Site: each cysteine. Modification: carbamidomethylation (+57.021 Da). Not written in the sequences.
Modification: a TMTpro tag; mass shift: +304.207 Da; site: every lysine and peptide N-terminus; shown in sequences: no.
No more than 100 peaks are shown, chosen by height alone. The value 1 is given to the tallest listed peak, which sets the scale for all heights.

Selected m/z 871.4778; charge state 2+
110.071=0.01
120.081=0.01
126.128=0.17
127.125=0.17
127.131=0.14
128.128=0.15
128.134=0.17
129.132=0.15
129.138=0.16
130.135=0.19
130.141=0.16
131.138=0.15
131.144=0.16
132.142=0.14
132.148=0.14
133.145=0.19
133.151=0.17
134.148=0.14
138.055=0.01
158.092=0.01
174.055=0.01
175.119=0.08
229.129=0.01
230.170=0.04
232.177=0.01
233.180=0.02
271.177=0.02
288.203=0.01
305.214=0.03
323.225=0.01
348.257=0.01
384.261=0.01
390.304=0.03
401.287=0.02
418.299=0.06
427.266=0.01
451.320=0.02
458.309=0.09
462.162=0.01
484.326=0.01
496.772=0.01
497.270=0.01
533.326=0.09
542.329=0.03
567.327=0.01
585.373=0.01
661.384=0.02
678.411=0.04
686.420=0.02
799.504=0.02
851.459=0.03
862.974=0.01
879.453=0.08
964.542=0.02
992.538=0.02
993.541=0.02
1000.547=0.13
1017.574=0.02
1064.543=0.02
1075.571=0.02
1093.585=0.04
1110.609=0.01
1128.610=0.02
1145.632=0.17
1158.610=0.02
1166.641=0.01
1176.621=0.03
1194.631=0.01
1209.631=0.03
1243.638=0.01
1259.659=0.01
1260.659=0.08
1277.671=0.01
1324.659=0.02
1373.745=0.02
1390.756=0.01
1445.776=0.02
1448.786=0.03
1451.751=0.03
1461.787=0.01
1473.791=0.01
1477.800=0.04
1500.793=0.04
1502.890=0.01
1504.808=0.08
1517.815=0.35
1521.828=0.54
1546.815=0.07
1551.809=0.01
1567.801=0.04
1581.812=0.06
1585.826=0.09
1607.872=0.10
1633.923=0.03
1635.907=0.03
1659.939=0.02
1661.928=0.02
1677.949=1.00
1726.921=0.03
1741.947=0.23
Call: LDQW[Dioxidation]LTTM[Oxidation]LLR (40%)
Measured neutral mass: 1740.941 Da
What each peak is:
mz,ion
175.119,y1
288.203,y2
401.287,y3
1209.631,y9
1324.659,y10
418.299,b1
533.326,b2
661.384,b3
879.453,b4
992.538,b5
1093.585,b6
1194.631,b7
158.092,y1-17
271.177,y2-17
384.261,y3-17
484.326,y4-64
585.373,y5-64
686.420,y6-64
799.504,y7-64
1017.574,y8-64
1064.543,y8-17
1145.632,y9-64
1260.659,y10-64
1075.571,b6-18
1176.621,b7-18
1277.671,b8-64
1390.756,b9-64
390.304,a1
851.459,a4
964.542,a5
1166.641,a7
1741.947,precursor
305.214,whole tag
126.128,reporter ion
127.125,reporter ion
127.131,reporter ion
128.128,reporter ion
128.134,reporter ion
129.132,reporter ion
129.138,reporter ion
130.135,reporter ion
130.141,reporter ion
131.138,reporter ion
131.144,reporter ion
132.142,reporter ion
132.148,reporter ion
133.145,reporter ion
133.151,reporter ion
134.148,reporter ion
993.541,b5 iso1

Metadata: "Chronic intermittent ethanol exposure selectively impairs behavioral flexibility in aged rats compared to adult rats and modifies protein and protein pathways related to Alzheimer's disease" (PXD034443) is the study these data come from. Sample: Rattus norvegicus. Experimental condition: material: hippocampus; time: young adult (8 weeks old at start); tmt mix: ethanol gavage and water gavage rats; fraction: 4. Digest: trypsin. The instrument was Q Exactive HF.